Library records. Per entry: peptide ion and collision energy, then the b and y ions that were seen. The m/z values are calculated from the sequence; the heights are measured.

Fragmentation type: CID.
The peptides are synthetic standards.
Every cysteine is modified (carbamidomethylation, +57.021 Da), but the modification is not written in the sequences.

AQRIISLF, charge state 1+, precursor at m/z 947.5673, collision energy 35
356.20  26 [b3]; 366.20  4 [y3];
469.29  11 [b4]; 582.37  27 [b5];
592.37  4 [y5]; 669.40  19 [b6];
748.47  21 [y6]; 782.49  100 [b7];
876.53  4 [y7]

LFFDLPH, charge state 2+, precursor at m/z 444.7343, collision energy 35
253.13  3 [y2]; 261.16  38 [b2];
314.66  2 [y5^2+]; 366.21  4 [y3];
388.19  3 [y6^2+]; 408.23  4 [b3];
481.24  10 [y4]; 523.26  2 [b4];
628.31  100 [y5]; 636.34  1 [b5];
775.38  4 [y6]

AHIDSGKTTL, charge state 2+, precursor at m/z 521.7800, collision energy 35
209.10  79 [b2]; 233.15  7 [y2];
322.19  52 [b3]; 334.20  3 [y3];
355.19  1 [b7^2+]; 405.71  3 [b8^2+];
437.21  20 [b4]; 456.23  36 [b9^2+];
462.29  3 [y4]; 486.26  29 [y9^2+];
581.27  6 [b6]; 606.35  27 [y6];
709.36  24 [b7]; 721.37  63 [y7];
810.41  8 [b8]; 834.46  100 [y8];
911.46  3 [b9]

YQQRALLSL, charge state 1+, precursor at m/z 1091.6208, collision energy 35
420.19  10 [b3]; 516.34  2 [y5];
576.29  95 [b4]; 647.33  27 [b5];
672.44  29 [y6]; 760.41  33 [b6];
800.50  29 [y7]; 873.49  90 [b7];
928.56  7 [y8]; 960.53  100 [b8]

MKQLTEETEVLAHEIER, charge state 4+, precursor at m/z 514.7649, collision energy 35
175.12  4 [y1]; 209.13  2 [y3^2+];
228.45  2 [y5^3+]; 251.15  1 [b4^2+];
252.13  1 [y6^3+]; 260.14  10 [b2];
273.65  1 [y4^2+]; 289.83  3 [y7^3+];
301.67  10 [b5^2+]; 304.16  3 [y2];
322.85  2 [y8^3+]; 342.18  13 [y5^2+];
366.19  20 [b6^2+]; 377.70  29 [y6^2+];
388.20  5 [b3]; 399.55  40 [y10^3+];
417.25  8 [y3]; 430.71  27 [b7^2+];
434.24  43 [y7^2+]; 442.56  7 [y11^3+];
481.24  23 [b8^2+]; 483.77  55 [y8^2+];
485.58  17 [y12^3+]; 501.29  37 [b4];
504.26  8 [b13^3+]; 519.26  1 [y13^3+];
545.76  10 [b9^2+]; 546.29  18 [y4];
547.27  5 [b14^3+]; 548.29  46 [y9^2+];
556.95  3 [y14^3+]; 584.97  6 [b15^3+];
595.29  11 [b10^2+]; 598.82  74 [y10^2+];
599.64  83 [y15^3+]; 602.33  15 [b5];
627.98  3 [b16^3+]; 642.34  85 [y16^3+];
651.83  9 [b11^2+]; 663.34  100 [y11^2+];
683.35  9 [y5]; 687.35  4 [b12^2+];
727.86  62 [y12^2+]; 731.38  16 [b6];
754.38  6 [y6]; 755.88  3 [b13^2+];
778.38  5 [y13^2+]; 820.40  2 [b14^2+];
860.42  9 [b7]; 867.47  3 [y7];
898.95  2 [y15^2+]; 961.47  2 [b8]

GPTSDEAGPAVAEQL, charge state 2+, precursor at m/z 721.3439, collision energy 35
260.16  8 [y2]; 389.20  6 [y3];
458.19  3 [b5]; 460.24  38 [y4];
559.31  7 [y5]; 587.23  8 [b6];
630.35  1 [y6]; 658.27  26 [b7];
727.40  4 [y7]; 784.42  32 [y8];
855.46  12 [y9]; 883.38  10 [b10];
982.45  100 [b11]; 984.50  6 [y10];
1053.48  23 [b12]; 1099.53  2 [y11];
1182.53  13 [b13]; 1186.56  2 [y12];
1310.59  2 [b14]

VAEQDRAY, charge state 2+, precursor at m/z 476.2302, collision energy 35
171.11  36 [b2]; 182.08  40 [y1];
253.12  13 [y2]; 300.16  16 [b3];
350.17  4 [b6^2+]; 385.69  26 [b7^2+];
391.18  41 [y6^2+]; 409.22  15 [y3];
426.70  17 [y7^2+]; 428.21  13 [b4];
524.25  37 [y4]; 543.24  8 [b5];
652.30  60 [y5]; 699.34  16 [b6];
770.38  49 [b7]; 781.35  100 [y6];
852.38  26 [y7]

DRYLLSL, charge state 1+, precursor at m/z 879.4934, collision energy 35
272.14  3 [b2]; 435.20  2 [b3];
548.28  3 [b4]; 661.37  8 [b5];
748.40  8 [b6]; 764.47  100 [y6]

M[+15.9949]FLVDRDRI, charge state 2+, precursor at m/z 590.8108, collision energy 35
280.17  2 [y4^2+]; 295.11  1 [b2];
408.20  3 [b3]; 559.33  100 [y4];
622.29  1 [b5]

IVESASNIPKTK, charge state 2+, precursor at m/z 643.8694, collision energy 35
213.16  8 [b2]; 248.16  7 [y2];
342.20  6 [b3]; 376.26  3 [y3];
429.23  3 [b4]; 429.76  1 [y8^2+];
473.31  100 [y4]; 500.27  4 [b5];
537.79  44 [y10^2+]; 586.39  8 [y5];
587.30  26 [b6]; 700.44  9 [y6];
701.35  9 [b7]; 787.47  34 [y7];
814.43  30 [b8]; 858.50  13 [y8];
945.54  27 [y9]; 1039.58  1 [b10];
1074.58  36 [y10]; 1140.63  5 [b11];
1173.65  1 [y11]

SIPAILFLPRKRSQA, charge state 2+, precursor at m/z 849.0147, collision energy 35
369.21  4 [b4]; 461.25  6 [y4];
478.29  4 [y8^2+]; 482.30  6 [b5];
551.83  4 [y9^2+]; 554.85  2 [b10^2+];
589.34  17 [y5]; 595.38  2 [b6];
608.37  4 [y10^2+]; 664.91  8 [y11^2+];
696.95  21 [b12^2+]; 700.43  6 [y12^2+];
740.46  100 [b13^2+]; 742.45  10 [b7];
745.44  10 [y6]; 748.96  92 [y13^2+];
804.49  96 [b14^2+]; 805.50  27 [y14^2+];
842.50  10 [y7]; 955.58  10 [y8];
1102.65  13 [y9]; 1108.69  12 [b10];
1215.73  12 [y10]; 1236.78  8 [b11];
1328.82  4 [y11]; 1399.85  4 [y12];
1479.92  8 [b13]; 1496.91  4 [y13]

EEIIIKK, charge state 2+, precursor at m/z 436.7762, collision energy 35
372.18  50 [b3]; 388.29  100 [y3];
501.38  100 [y4]; 614.46  100 [y5]